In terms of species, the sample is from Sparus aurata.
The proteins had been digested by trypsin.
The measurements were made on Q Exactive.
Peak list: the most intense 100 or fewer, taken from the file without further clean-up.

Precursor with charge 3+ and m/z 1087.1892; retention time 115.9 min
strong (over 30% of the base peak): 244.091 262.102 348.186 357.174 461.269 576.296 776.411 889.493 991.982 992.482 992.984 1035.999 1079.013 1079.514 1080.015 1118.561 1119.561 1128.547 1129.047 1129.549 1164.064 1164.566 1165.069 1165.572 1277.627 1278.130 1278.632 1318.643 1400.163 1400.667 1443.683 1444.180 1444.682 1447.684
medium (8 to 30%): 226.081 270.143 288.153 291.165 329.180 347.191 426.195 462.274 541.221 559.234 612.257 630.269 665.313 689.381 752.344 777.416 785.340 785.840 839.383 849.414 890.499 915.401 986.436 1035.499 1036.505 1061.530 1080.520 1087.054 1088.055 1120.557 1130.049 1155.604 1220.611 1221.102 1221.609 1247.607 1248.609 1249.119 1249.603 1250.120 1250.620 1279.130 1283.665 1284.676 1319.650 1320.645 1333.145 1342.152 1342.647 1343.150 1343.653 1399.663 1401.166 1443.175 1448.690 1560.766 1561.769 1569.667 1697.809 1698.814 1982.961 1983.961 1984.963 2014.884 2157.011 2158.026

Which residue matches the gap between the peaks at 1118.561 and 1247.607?
Gap of 129.046 observed, consistent with residue mass 129.043 for glutamate (E).

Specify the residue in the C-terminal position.
Lysine (K).

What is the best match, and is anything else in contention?
SSSLSDEGGLAVSSPSTHLEAEGGDISLDLGGSK (0.99)

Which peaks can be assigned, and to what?
244.091 b3-H2O, 262.102 b3, 270.143 int SSL-H2O, 288.153 int SSL, 291.165 y3, 348.186 y4, 357.174 b4-H2O, 461.269 y5, 462.274 y5 M+1, 559.234 b6-H2O, 576.296 y6, 689.381 y7, 776.411 y8, 777.416 y8 M+1, 849.414 y17++, 889.493 y9, 890.499 y9 M+1, 915.401 b10-H2O, 986.436 b11-H2O, 991.982 y20++, 992.482 y20++ M+1, 992.984 y20++ M+2, 1035.499 y21++, 1035.999 y21++ M+1, 1036.505 y21++ M+2, 1079.013 y22++, 1079.514 y22++ M+1, 1080.015 y22++ M+2, 1080.520 y22++ M+3, 1118.561 y12, 1119.561 y12 M+1, 1120.557 y12 M+2, 1128.547 y23++, 1129.047 y23++ M+1, 1129.549 y23++ M+2, 1130.049 y23++ M+3, 1164.064 y24++, 1164.566 y24++ M+1, 1165.069 y24++ M+2, 1165.572 y24++ M+3, 1220.611 y25++, 1221.102 y25++ M+1, 1221.609 y25++ M+2, 1247.607 y13, 1248.609 y13 M+1, 1277.627 y27++, 1278.130 y27++ M+1, 1278.632 y27++ M+2, 1279.130 y27++ M+3, 1318.643 y14, 1319.650 y14 M+1, 1320.645 y14 M+2, 1333.145 y28-H2O++, 1342.152 y28++, 1342.647 y28++ M+1, 1343.150 y28++ M+2, 1343.653 y28++ M+3, 1399.663 y29++, 1400.163 y29++ M+1, 1400.667 y29++ M+2, 1401.166 y29++ M+3, 1443.175 y30++, 1443.683 y30++ M+1, 1444.180 y30++ M+2, 1444.682 y30++ M+3, 1447.684 y15, 1448.690 y15 M+1, 1560.766 y16, 1561.769 y16 M+1, 1982.961 y20, 1983.961 y20 M+1, 1984.963 y20 M+2, 2157.011 y22, 2158.026 y22 M+1

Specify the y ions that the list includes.
y3, y4, y5, y6, y7, y8, y9, y12, y13, y14, y15, y16, y17, y20, y21, y22, y23, y24, y25, y27, y28, y29 and y30.

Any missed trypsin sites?
Zero.

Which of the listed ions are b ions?
b3.

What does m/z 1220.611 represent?
m/z 1220.611 is y25++: the last 25 residues (LAVSSPSTHLEAEGGDISLDLGGSK), charge 2+.